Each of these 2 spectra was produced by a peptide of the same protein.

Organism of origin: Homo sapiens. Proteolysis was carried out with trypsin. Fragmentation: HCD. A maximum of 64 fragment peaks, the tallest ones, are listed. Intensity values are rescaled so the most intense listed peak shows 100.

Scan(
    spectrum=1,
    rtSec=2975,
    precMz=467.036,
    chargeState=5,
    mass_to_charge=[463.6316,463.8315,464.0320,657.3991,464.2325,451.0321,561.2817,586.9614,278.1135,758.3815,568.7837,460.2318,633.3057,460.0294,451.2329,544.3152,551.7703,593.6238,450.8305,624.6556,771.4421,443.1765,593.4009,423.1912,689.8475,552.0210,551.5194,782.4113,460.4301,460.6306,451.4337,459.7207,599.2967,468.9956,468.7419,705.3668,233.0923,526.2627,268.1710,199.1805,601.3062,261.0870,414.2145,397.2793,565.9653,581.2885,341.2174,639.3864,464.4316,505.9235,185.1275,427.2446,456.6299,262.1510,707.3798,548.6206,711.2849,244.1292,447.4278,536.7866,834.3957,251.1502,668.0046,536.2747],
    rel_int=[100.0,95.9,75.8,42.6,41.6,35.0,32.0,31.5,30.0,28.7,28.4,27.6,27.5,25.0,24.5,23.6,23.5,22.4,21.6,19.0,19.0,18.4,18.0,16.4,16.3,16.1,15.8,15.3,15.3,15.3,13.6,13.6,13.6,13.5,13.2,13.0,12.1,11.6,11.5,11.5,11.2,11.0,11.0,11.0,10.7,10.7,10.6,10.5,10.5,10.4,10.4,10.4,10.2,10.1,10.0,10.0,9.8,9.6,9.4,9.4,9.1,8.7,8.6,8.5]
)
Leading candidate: KDSELDKHLESRVEEIM[Oxidation]EK
Certainty: 99%
Peak annotations: 423.1912 y3, 536.2747 y4, 568.7837 y9++, 633.3057 y10++, 689.8475 y11++, 460.2318 y11+++, 758.3815 y12++, 505.9235 y12+++, 548.6206 y13+++, 586.9614 y14+++, 624.6556 y15+++, 244.1292 b2, 599.2967 b15+++, 536.7866 y9-CH4SO++, 601.3062 y10-CH4SO++, 443.1765 b4-NH3, 463.6316 prec-NH3^5, 463.8315 prec-NH3^5 isotope, 464.0320 prec-NH3^5 2nd isotope, 464.2325 prec-NH3^5 3rd isotope

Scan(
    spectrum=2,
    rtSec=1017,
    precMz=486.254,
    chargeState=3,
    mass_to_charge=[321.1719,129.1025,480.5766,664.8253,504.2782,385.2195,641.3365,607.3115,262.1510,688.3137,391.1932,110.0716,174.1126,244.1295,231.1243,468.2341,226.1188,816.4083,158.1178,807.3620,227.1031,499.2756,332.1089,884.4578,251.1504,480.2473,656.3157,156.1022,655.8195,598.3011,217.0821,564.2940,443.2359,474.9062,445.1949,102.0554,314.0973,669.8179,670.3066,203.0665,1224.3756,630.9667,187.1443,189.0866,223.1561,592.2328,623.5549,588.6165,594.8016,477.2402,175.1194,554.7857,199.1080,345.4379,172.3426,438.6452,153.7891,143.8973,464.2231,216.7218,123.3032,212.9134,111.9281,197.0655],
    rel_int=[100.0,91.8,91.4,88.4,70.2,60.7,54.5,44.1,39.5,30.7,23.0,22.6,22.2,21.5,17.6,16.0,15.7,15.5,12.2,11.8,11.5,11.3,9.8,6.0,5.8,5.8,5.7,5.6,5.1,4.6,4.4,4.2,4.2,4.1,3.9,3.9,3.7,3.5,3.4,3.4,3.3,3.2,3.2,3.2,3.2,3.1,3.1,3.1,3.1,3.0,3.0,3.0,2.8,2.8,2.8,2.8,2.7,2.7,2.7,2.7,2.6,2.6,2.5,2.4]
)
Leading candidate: KDSELDKHLESR
Certainty: 99%
Peak annotations: 175.1194 y1, 262.1510 y2, 391.1932 y3, 504.2782 y4, 641.3365 y5, 321.1719 y5++, 385.2195 y6++, 884.4578 y7, 499.2756 y8++, 607.3115 y10++, 664.8253 y11++, 244.1295 b2, 688.3137 b6, 816.4083 b7, 477.2402 b8++, 598.3011 b10++, 554.7857 y9-H2O++, 655.8195 y11-H2O++, 656.3157 y11-NH3++, 226.1188 b2-H2O, 227.1031 b2-NH3, 670.3066 b6-H2O, 468.2341 b8-H2O++, 480.2473 prec-H2O+++, 480.5766 prec-NH3+++, 189.0866 int. SE-CO, 203.0665 int. DS, 217.0821 int. SE, 223.1561 int. HL-CO, 251.1504 int. HL, 314.0973 int. DSE-H2O, 332.1089 int. DSE, 445.1949 int. DSEL, 102.0554 imm(E), 110.0716 imm(H)

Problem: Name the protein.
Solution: Protein phosphatase 1B (PPM1B, O75688).

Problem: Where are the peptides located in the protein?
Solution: KDSELDKHLESR (308-319), KDSELDKHLESRVEEIMEK (308-326).

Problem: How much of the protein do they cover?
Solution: Covered: 19 of 479 residues = 4%.